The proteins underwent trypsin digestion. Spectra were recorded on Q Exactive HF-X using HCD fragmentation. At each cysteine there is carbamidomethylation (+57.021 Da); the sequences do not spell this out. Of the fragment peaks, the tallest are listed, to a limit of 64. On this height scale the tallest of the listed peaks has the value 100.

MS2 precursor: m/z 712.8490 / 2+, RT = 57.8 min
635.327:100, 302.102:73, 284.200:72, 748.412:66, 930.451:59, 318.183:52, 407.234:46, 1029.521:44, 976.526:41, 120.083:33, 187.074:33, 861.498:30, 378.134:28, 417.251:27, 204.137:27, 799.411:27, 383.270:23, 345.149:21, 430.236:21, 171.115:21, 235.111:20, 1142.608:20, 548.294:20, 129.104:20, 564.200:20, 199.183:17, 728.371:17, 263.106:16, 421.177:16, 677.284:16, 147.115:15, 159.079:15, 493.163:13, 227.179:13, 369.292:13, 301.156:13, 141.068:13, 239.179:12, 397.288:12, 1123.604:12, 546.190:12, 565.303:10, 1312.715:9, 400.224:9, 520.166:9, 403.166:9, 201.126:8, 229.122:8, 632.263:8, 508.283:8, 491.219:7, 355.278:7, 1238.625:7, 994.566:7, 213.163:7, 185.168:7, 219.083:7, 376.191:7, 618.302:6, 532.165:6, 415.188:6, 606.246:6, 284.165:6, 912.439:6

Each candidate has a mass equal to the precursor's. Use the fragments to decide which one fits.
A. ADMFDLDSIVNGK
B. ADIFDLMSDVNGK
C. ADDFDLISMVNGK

(C)
Matched b and y fragment ions: 6 for A, 6 for B and 15 for C.

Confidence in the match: very high
Peaks accounted for: {"147.115": "y_1+", "204.137": "y_2+", "318.183": "y_3+", "417.251": "y_4+", "548.294": "y_5+", "635.327": "y_6+", "748.412": "y_7+", "861.498": "y_8+", "976.526": "y_9+", "1123.604": "y_10+", "1238.625": "y_11+", "187.074": "b_2+", "302.102": "b_3+", "564.200": "b_5+", "677.284": "b_6+", "129.104": "y_1-H2O+", "301.156": "y_3-NH3+", "400.224": "y_4-NH3+", "618.302": "y_6-NH3+", "546.190": "b_5-H2O+", "159.079": "a_2+", "199.183": "internal-LI-CO", "201.126": "internal-IS", "219.083": "internal-SM", "227.179": "internal-LI", "229.122": "internal-DL", "235.111": "internal-DF-CO", "263.106": "internal-DF", "376.191": "internal-FDL", "378.134": "internal-DDF", "491.219": "internal-DFDL", "493.163": "internal-DDFD", "120.083": "imm(F)"}